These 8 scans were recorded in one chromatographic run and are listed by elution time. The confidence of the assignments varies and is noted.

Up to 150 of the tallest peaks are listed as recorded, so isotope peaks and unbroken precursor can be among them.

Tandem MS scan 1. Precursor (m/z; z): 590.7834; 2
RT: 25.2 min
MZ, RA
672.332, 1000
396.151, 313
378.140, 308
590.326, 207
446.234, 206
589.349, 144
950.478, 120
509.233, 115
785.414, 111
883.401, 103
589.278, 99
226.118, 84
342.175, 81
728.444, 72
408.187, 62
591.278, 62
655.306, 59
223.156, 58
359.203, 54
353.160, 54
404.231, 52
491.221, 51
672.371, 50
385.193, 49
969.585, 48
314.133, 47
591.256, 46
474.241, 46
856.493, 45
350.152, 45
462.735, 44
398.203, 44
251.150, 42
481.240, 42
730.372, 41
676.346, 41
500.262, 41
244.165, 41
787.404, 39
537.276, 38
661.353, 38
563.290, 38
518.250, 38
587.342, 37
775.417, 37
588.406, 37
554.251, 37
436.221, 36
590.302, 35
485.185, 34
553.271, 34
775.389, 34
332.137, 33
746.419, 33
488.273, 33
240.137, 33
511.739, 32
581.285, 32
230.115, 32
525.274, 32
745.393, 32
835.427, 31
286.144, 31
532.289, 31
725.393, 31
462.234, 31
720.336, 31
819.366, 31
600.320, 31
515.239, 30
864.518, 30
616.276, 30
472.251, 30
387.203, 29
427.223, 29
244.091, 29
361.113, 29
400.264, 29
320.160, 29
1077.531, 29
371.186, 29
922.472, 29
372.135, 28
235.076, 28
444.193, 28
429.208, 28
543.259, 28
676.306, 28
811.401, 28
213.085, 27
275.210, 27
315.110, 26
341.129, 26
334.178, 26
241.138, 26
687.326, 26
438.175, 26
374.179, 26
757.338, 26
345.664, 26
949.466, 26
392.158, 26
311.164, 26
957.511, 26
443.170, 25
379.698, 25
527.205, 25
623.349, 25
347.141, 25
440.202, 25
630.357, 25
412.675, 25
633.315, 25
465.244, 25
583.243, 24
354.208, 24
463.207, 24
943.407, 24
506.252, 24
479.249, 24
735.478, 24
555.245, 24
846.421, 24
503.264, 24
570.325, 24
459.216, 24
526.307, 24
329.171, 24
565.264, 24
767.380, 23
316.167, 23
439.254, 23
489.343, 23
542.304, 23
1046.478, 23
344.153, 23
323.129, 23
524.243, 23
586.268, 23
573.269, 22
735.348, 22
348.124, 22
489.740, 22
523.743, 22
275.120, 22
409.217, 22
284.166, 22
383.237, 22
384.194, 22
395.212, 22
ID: EEHIPESPSR (confident)
Matched intensity: 35%
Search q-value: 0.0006
Measured neutral mass: 1179.552 Da
Peak assignments: 223.156 (internal-HI-CO) | 251.150 (internal-HI) | 314.133 (internal-PES) | 342.175 (y3-NH3) | 359.203 (y3) | 378.140 (b3-H2O) | 396.151 (b3) | 429.208 (y4-NH3) | 446.234 (y4) | 481.240 (a4) | 491.221 (b4-H2O) | 509.233 (b4) | 655.306 (y6-NH3) | 672.332 (y6) | 785.414 (y7) | 922.472 (y8)

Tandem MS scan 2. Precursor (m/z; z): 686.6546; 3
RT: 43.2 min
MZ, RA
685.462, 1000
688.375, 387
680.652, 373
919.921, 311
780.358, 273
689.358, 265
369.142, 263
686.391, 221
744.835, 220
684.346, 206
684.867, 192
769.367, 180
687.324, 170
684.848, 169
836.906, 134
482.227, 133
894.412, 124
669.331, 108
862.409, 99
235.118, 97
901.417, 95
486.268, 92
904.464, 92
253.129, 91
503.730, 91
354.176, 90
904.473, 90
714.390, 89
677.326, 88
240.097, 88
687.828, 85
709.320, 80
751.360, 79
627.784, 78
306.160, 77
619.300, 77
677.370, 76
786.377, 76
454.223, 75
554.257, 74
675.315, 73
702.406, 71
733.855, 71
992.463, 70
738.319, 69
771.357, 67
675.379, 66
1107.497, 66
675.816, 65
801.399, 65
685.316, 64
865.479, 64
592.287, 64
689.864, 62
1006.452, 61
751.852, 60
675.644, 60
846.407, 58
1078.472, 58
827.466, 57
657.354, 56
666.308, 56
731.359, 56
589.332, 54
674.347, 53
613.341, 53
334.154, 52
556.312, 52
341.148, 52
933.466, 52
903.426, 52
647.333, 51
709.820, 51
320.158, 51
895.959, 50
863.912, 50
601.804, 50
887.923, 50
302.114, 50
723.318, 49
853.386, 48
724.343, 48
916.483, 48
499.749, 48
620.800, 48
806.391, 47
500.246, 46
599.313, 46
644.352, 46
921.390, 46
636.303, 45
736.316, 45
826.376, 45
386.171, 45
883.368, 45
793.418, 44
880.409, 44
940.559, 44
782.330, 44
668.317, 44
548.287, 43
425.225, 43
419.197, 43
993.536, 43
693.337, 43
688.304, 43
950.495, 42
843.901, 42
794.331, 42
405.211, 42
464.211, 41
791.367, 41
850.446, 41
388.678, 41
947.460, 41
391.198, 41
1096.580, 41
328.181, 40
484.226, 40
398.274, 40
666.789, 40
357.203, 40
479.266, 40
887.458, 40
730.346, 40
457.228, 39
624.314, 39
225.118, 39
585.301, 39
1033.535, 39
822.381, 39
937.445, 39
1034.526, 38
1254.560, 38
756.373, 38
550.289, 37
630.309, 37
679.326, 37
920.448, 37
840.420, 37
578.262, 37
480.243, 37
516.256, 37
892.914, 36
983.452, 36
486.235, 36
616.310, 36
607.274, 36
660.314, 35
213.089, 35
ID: QQELAAYFTHC[Carbamidomethyl]NLQTPH (confident)
Matched intensity: 26%
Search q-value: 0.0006
Measured neutral mass: 2056.942 Da
Peak assignments: 235.118 (y2-H2O) | 240.097 (b2-NH3) | 253.129 (y2) | 354.176 (y3) | 369.142 (b3-NH3) | 386.171 (b3) | 482.227 (y4) | 503.730 (y8++) | 554.257 (y9++) | 627.784 (y10++) | 666.308 (b11-H2O++) | 666.789 (b11-NH3++) | 680.652 (precursor-H2O+++) | 709.320 (y11++) | 709.820 (y11++ isotope) | 723.318 (b12-H2O++) | 736.316 (y12-NH3++) | 744.835 (y12++) | 771.357 (y13-H2O++) | 780.358 (y13++) | 786.377 (b7-H2O) | 836.906 (y14++) | 843.901 (b14-H2O++) | 892.914 (y15-NH3++) | 894.412 (b15-H2O++) | 901.417 (y15++) | 903.426 (b15++) | 1006.452 (y8) | 1107.497 (y9) | 1254.560 (y10)

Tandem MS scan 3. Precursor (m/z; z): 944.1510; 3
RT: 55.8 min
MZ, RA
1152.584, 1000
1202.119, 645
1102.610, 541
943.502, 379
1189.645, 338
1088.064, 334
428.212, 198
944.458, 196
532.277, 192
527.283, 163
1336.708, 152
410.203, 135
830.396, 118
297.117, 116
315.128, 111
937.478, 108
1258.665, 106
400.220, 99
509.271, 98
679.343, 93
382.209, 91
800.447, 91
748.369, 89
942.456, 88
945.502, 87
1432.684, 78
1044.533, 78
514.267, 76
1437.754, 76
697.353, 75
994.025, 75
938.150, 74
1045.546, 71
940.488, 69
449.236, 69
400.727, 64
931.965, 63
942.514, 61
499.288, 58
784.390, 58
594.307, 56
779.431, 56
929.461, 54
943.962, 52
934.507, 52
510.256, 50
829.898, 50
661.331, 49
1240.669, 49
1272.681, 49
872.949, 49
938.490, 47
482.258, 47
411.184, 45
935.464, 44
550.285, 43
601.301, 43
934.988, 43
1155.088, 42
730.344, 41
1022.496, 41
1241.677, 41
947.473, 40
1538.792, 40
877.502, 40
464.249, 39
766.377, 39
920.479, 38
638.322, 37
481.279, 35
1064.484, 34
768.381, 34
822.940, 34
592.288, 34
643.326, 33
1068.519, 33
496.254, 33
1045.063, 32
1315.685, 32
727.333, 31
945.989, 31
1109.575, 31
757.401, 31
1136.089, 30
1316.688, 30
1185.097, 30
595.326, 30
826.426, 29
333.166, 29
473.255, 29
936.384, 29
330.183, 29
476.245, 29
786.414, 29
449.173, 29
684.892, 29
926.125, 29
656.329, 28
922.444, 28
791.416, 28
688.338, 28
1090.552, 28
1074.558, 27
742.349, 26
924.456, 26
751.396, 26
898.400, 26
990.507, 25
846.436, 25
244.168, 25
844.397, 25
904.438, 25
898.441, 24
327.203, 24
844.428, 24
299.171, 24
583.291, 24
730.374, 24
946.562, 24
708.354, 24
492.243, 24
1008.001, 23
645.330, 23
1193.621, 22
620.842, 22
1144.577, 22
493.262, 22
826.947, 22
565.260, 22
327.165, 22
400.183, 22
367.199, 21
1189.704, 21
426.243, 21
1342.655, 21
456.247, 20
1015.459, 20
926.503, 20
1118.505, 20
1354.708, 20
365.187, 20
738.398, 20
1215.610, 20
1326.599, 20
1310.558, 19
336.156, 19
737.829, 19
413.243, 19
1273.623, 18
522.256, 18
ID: EANLVESTLETSGMKPTELPSVSSVPK (fairly confident)
Matched intensity: 43%
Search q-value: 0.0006
Measured neutral mass: 2829.431 Da
Peak assignments: 244.168 (y2) | 297.117 (b3-H2O) | 299.171 (internal-ANL) | 315.128 (b3) | 327.203 (internal-NLV) | 400.220 (a4) | 400.727 (y8++) | 410.203 (b4-H2O) | 411.184 (b4-NH3) | 413.243 (y4-NH3) | 428.212 (b4) | 456.247 (internal-NLVE) | 499.288 (y5-H2O) | 509.271 (b5-H2O) | 510.256 (b5-NH3) | 527.283 (b5) | 620.842 (y12++) | 638.322 (b6-H2O) | 656.329 (b6) | 684.892 (y13++) | 800.447 (y8) | 844.397 (b8) | 844.428 (b16++) | 872.949 (y17++) | 937.478 (y18++) | 938.150 (precursor-H2O+++) | 938.490 (precursor-H2O+++ isotope) | 994.025 (y19++) | 1044.533 (y20++) | 1068.519 (b10-H2O) | 1088.064 (y21++) | 1152.584 (y22++) | 1193.621 (y23-NH3++) | 1202.119 (y23++) | 1240.669 (y12) | 1241.677 (y12 isotope) | 1258.665 (y24++) | 1315.685 (y25++) | 1342.655 (b26++) | 1538.792 (y15-H2O)

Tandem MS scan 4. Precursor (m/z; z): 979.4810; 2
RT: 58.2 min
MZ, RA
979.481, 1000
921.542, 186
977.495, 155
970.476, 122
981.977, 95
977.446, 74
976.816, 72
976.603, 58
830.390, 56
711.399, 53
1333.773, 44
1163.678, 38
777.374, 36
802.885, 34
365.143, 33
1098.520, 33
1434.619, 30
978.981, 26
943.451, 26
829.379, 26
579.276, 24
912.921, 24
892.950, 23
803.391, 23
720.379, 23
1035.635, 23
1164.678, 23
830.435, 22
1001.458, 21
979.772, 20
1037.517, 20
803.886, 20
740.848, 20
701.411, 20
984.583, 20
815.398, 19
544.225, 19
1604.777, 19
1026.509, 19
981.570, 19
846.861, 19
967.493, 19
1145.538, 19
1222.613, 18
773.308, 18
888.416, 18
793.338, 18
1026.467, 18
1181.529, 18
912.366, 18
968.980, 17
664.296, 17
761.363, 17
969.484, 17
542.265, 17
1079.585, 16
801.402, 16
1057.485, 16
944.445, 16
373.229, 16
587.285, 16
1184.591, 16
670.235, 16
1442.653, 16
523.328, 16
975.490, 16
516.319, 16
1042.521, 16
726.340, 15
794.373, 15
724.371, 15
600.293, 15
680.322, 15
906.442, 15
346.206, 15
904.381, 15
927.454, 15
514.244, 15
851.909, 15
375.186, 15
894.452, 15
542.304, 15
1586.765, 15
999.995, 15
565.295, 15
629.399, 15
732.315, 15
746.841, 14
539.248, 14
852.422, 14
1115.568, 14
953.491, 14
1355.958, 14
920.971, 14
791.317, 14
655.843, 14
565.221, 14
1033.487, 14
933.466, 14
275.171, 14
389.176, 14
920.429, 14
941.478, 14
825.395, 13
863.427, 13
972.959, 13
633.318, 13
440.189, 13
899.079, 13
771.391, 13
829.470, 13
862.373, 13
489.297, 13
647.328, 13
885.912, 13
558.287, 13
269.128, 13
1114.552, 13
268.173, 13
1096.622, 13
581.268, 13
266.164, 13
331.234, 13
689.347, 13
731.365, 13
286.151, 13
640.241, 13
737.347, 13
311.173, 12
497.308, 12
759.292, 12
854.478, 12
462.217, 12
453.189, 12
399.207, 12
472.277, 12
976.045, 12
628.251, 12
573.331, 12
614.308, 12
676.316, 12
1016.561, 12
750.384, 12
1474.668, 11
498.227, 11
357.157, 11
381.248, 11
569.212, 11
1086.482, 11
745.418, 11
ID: no confident match
Measured neutral mass: 1956.947 Da

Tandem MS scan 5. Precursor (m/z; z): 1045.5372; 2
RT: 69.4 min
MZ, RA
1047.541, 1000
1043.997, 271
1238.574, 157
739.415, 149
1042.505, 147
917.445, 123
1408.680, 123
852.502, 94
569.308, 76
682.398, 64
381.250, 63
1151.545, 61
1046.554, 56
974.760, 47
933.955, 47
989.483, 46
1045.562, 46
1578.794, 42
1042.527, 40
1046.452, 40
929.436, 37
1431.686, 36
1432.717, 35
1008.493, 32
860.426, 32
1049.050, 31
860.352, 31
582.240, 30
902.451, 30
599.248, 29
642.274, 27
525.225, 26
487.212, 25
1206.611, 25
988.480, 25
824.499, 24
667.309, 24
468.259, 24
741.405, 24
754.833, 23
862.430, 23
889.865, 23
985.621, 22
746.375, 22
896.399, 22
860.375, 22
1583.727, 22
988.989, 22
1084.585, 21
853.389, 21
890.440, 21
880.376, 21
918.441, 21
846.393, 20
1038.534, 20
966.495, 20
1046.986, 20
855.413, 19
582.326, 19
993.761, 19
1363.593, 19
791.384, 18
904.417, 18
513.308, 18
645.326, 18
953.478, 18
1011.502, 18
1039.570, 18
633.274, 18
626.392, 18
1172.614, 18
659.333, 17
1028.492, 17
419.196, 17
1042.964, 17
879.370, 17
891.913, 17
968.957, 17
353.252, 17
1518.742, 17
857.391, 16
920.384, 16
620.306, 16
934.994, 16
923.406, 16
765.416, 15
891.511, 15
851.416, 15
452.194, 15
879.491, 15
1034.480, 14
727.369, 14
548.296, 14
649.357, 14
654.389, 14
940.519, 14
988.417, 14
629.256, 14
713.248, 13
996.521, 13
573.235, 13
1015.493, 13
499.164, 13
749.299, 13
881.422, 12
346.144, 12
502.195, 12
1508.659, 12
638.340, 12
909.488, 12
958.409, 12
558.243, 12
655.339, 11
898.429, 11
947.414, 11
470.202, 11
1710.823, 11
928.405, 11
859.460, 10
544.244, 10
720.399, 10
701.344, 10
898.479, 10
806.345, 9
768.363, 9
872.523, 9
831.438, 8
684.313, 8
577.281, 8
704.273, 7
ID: [Delta:H(2)C(2)]-IGAIMGLGISYAGSQNDQIR (fairly confident)
Matched intensity: 24%
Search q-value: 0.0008
Source protein: 26S proteasome non-ATPase regulatory subunit 2 homolog A (RPN1A, Q9SIV2)
Measured neutral mass: 2089.060 Da
Peak assignments: 353.252 (a4) | 381.250 (b4) | 569.308 (b6) | 645.326 (y5) | 682.398 (b7) | 739.415 (b8) | 852.502 (b9) | 855.413 (y16++) | 860.426 (y7) | 917.445 (y8) | 918.441 (y8 isotope) | 988.480 (y9) | 1084.585 (b11-H2O) | 1151.545 (y10) | 1238.574 (y11) | 1408.680 (y13) | 1578.794 (y15)

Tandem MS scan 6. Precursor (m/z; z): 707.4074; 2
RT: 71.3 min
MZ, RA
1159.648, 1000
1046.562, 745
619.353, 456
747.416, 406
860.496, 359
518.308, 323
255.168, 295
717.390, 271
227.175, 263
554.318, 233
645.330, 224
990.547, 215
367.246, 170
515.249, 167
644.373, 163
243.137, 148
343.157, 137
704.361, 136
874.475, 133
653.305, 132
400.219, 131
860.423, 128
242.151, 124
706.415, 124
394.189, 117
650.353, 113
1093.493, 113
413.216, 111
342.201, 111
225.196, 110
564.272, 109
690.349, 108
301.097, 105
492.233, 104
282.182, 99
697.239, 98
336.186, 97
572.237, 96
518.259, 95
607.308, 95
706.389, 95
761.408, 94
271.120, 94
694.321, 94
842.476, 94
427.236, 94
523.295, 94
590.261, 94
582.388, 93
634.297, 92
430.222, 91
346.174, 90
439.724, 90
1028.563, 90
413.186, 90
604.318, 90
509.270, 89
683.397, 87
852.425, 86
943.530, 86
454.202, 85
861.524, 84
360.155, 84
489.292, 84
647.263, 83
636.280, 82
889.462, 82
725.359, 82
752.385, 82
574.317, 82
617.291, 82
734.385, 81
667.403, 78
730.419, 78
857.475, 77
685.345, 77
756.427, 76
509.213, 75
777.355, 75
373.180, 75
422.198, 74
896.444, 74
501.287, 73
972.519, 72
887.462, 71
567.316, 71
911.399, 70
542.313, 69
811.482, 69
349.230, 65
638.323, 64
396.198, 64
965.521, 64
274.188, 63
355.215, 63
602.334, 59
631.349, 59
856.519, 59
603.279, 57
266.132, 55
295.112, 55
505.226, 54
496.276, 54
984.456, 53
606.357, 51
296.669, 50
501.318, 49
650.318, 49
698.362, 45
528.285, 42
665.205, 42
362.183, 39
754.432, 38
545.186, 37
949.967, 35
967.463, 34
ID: [Acetyl]-LVLGELQTPFVR (leaning)
Measured neutral mass: 1412.800 Da
Peak assignments: 227.175 (a2) | 255.168 (b2) | 274.188 (y2) | 346.174 (internal-TPF) | 501.287 (y4-NH3) | 518.308 (y4) | 554.318 (b5) | 602.334 (y5-NH3) | 619.353 (y5) | 667.403 (b6) | 747.416 (y6) | 860.496 (y7) | 972.519 (y8-NH3) | 1028.563 (y9-H2O) | 1046.562 (y9) | 1159.648 (y10)

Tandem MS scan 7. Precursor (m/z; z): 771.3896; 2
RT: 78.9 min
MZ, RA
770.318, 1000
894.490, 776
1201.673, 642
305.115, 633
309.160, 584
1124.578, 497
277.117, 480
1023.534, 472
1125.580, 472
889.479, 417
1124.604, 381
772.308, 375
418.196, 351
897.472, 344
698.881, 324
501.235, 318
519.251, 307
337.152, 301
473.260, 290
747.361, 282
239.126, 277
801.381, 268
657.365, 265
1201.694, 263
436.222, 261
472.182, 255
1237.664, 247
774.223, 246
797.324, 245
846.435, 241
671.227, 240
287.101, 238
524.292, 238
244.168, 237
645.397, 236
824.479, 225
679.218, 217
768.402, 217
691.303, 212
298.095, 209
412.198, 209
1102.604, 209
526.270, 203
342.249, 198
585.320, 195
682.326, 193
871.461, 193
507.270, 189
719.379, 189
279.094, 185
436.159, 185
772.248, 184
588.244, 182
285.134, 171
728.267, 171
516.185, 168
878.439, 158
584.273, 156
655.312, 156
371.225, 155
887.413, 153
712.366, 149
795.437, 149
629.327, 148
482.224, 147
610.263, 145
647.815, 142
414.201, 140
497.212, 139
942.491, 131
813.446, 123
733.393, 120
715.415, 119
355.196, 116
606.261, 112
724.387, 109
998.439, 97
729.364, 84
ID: [Acetyl]-DFLTEVVVSSFEK (fairly confident)
Matched intensity: 27%
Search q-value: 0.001
Measured neutral mass: 1540.765 Da
Peak assignments: 277.117 (a2) | 287.101 (b2-H2O) | 305.115 (b2) | 418.196 (b3) | 501.235 (b4-H2O) | 519.251 (b4) | 747.361 (b6) | 795.437 (y7) | 846.435 (b7) | 894.490 (y8) | 1023.534 (y9) | 1124.578 (y10) | 1125.580 (y10 isotope) | 1237.664 (y11)

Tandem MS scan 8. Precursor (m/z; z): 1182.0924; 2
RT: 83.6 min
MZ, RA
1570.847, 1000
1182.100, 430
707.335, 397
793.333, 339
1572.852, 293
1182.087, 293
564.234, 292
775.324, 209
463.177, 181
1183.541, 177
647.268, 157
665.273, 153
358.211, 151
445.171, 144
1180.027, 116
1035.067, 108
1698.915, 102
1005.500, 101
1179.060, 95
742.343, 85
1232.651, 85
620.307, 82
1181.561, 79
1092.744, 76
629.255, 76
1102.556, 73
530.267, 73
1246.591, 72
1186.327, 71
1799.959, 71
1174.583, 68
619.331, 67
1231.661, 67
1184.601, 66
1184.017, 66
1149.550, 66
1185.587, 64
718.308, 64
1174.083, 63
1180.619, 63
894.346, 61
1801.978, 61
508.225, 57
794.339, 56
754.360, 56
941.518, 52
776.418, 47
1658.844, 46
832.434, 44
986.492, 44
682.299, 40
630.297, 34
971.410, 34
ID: [Delta:H(2)C(2)]-DASYTTQPLELLNALSFDNPK (tentative)
Measured neutral mass: 2362.170 Da
Peak assignments: 358.211 (y3) | 445.171 (b4-H2O) | 463.177 (b4) | 564.234 (b5) | 620.307 (y5) | 647.268 (b6-H2O) | 665.273 (b6) | 707.335 (y6) | 775.324 (b7-H2O) | 793.333 (b7) | 794.339 (b7 isotope) | 1005.500 (y9) | 1102.556 (y20-H2O++) | 1182.087 (precursor++) | 1231.661 (y11) | 1570.847 (y14) | 1698.915 (y15) | 1799.959 (y16)

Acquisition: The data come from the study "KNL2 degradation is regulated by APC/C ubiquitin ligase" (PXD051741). The sample under study is from Arabidopsis thaliana. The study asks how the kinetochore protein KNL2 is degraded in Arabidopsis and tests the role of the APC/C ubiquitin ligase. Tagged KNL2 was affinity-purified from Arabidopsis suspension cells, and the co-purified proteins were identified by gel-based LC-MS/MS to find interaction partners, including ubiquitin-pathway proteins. The sample: extract: IgG bead affinity purification, in-gel tryptic digest. The peptides result from digestion with trypsin. Mass spectrometer: maXis.